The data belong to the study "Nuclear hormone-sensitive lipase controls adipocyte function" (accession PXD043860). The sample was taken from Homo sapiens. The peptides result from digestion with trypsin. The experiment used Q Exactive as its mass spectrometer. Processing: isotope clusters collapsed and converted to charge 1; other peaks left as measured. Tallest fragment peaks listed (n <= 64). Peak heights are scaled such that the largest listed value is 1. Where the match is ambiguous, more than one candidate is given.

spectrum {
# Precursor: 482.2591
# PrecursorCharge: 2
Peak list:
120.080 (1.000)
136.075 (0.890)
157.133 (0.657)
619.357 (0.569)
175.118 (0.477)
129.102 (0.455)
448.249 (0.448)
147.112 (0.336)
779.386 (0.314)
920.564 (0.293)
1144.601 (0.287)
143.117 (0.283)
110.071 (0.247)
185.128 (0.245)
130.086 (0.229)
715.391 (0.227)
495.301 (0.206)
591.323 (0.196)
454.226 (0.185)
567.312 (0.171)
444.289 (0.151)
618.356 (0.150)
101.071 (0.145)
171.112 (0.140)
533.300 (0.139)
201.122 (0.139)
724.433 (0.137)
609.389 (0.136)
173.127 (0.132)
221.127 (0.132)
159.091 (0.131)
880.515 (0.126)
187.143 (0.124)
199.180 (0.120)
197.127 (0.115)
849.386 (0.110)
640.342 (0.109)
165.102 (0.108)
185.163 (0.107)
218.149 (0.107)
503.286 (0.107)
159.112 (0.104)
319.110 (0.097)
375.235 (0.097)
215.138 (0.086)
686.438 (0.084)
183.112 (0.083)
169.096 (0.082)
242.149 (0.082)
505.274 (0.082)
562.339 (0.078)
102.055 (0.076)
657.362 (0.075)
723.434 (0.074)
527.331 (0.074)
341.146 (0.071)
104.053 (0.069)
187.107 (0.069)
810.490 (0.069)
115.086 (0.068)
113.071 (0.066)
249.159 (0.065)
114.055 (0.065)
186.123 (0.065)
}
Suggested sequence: ALGMM(+15.99)GLVR
Confidence: firm
Alternatives: nothing close
Molecular formula: C40H74N12O11S2; Theoretical neutral mass: 962.5041 Da; Precursor error: -0.5 ppm; Share of listed intensity explained: 20%; From protein: Hormone-sensitive lipase (LIPE, Q05469); Stretches of unproven order: A1-L2, G6-V8
Peak labels:
M immonium: 104.05
a2: 157.13
y1: 175.12
b2: 185.13
b3: 242.15
y4: 444.29
y5-CH4SO: 527.33
y5: 591.32
y7-CH4SO: 715.39
y7: 779.39